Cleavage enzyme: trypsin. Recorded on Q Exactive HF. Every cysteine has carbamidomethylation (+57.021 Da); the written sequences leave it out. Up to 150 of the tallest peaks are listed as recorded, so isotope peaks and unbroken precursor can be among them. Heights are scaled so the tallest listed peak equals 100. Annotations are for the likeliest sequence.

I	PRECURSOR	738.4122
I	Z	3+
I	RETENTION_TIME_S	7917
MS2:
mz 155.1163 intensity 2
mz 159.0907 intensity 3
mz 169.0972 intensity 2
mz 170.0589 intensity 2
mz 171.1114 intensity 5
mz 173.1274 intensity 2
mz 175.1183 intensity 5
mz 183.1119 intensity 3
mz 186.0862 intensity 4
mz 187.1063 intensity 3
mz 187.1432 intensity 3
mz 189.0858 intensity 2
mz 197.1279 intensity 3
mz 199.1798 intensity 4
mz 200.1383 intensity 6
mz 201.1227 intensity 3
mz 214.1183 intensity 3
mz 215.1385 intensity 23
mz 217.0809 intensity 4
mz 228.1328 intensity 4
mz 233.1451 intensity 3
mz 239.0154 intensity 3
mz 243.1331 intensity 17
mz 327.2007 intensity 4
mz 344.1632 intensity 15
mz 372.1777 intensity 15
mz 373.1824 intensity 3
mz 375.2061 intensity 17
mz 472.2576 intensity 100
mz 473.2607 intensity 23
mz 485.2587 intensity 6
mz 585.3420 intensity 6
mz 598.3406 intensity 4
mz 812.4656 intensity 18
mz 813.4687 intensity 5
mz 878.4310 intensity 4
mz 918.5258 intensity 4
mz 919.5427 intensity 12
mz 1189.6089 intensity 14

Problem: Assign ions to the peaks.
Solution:
internal AN 186.0862
internal NL-CO 200.1383
internal VN 214.1183
a2+ 215.1385
internal NL 228.1328
b2+ 243.1331
internal NLV 327.2007
b3+ 372.1777
b3+ M+1 373.1824
y3+ 375.2061
y4+ 472.2576
y4+ M+1 473.2607
b4+ 485.2587
y5+ 585.3420
b5+ 598.3406
y7+ 812.4656
y7+ M+1 813.4687
b10+ 1189.6089

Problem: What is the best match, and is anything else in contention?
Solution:
#1 IEELIKDYANLVNLIPPMK: 99%